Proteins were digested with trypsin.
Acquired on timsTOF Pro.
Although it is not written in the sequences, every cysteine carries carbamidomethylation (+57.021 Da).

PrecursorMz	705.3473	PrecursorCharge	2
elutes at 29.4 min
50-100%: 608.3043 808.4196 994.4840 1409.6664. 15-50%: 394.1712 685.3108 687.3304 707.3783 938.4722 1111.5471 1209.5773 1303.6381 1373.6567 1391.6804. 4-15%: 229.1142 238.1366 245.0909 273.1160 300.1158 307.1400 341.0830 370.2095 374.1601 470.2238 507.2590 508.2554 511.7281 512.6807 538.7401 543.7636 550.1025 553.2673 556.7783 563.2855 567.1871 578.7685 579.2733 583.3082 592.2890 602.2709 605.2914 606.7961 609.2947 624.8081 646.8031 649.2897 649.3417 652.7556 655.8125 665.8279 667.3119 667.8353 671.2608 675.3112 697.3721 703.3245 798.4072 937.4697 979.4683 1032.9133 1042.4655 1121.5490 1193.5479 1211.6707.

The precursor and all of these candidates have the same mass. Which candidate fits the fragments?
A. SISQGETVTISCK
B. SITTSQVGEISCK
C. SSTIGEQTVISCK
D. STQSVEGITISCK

Choice A, SISQGETVTISCK. b and y ions with a match: 12 for A, 5 for B, 5 for C and 4 for D.

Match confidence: 0.99
Annotation:
| m/z | ion |
|---|---|
| 307.14 | y2 |
| 394.17 | y3 |
| 507.26 | y4 |
| 608.30 | y5 |
| 707.38 | y6 |
| 808.42 | y7 |
| 937.47 | y8 |
| 994.48 | y9 |
| 1209.58 | y11 |
| 605.29 | y11 2+ |
| 602.27 | b6 |
| 703.32 | b7 |
| 553.27 | y10-NH3 2+ |
| 685.31 | b7-H2O |
| 273.12 | SQG internal |